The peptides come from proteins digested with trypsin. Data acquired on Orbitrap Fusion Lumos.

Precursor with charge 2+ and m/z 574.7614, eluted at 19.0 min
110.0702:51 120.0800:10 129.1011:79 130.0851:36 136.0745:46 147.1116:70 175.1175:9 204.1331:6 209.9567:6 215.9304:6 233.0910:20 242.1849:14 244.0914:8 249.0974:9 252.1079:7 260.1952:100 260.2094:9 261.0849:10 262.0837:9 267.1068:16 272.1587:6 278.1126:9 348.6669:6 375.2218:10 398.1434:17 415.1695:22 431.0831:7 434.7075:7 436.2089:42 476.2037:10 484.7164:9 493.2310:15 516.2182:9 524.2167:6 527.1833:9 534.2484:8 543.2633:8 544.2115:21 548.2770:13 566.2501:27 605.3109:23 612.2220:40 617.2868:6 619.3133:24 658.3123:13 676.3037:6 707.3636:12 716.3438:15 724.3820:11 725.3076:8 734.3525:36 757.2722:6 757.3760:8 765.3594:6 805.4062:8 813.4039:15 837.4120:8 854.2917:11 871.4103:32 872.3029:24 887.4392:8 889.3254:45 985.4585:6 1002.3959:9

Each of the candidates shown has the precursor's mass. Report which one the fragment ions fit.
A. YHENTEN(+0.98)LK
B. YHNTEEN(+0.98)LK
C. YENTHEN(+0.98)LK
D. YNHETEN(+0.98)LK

YNHETEN(+0.98)LK, option D. Ion matches (b and y): 8 for A, 9 for B, 6 for C and 13 for D.

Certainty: 99%
Fragment annotation:
y2	260.1952
y1-H2O	129.1011
y1	147.1116
Imm-H	110.0702
Imm-Y	136.0745
b7	889.3254
y7²⁺	436.2089
y6	734.3525
y1-NH3	130.0851
y7	871.4103
p-NH3²⁺	566.2501
b7-NH3	872.3029
y5	605.3109
b3	415.1695
b4	544.2115
b3-NH3	398.1434
int. HE	267.1068
y8²⁺	493.2310
y6-H2O	716.3438
y2-H2O	242.1849
y3	375.2218
b2-NH3	261.0849
b2	278.1126
y8-NH3²⁺	484.7164
b4-NH3	527.1833
a4	516.2182
int. HE-H2O	249.0974
int. NH	252.1079
b6-NH3	757.2722
y8	985.4585